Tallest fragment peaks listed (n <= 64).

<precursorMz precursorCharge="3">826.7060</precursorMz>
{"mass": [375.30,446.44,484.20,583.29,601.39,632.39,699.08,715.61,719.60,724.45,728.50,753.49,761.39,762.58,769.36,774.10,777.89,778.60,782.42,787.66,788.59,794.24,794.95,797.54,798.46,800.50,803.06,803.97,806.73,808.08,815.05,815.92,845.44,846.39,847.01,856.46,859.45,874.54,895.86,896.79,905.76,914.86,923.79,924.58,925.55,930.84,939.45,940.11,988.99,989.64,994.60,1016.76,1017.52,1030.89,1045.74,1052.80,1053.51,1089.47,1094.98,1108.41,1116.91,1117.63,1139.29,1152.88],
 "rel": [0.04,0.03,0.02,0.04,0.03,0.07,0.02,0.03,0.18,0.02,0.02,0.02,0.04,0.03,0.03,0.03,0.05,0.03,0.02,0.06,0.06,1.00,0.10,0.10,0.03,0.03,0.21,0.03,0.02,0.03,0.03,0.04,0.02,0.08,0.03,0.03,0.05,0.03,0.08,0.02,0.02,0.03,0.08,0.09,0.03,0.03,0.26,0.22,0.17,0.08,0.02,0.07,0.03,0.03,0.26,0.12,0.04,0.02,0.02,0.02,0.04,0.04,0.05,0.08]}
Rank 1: DSSVLVSVSS[+79.9663]PMREYEWAEAR - 95%
PTMs: phosphorylation on S10
Formula: C103H161N28O39PS
Calculated monoisotopic mass: 2477.0934 Da
Error: +1.1 ppm
Backbone bonds with an ion: 13 of 20
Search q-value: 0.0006
Order not fixed by the main ion series: D1-V4, P11-R13, E19-R21
Fragment ions: 375.30 is y(3) +EAR; 446.44 is y(4) +A; 632.39 is y(5) +W; 761.39 is y(6) +E; 924.58 is y(7) +Y; 1053.51 is y(8) +E; 719.60 is y(11)^2 +PMR; 803.06 is y(12)^2 +S[+79.9663]; 846.39 is y(13)^2 +S; 895.86 is y(14)^2 +V; 939.45 is y(15)^2 +S; 988.99 is y(16)^2 +V; 1045.74 is y(17)^2 +L; 601.39 is b(6); 787.66 is b(8) +SV; 874.54 is b(9) +S; 859.45 is b(15)^2; 923.79 is b(16)^2 +E; 1052.80 is b(18)^2 +WA; 797.54 is y(13)-98^2; 794.24 is precursor-98^3; 925.55 is y(7)+i

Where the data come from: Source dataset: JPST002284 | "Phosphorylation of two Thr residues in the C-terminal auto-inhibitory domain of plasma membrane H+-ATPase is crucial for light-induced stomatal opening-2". Sampled organism(s): Arabidopsis thaliana. Sample conditions: material: guard cell protoplasts; extract: phosphopeptide enrichment (HAMMOC titania). Digested with trypsin. Analysis was carried out on LTQ Orbitrap. Fragment m/z values are accurate only to about 0.5.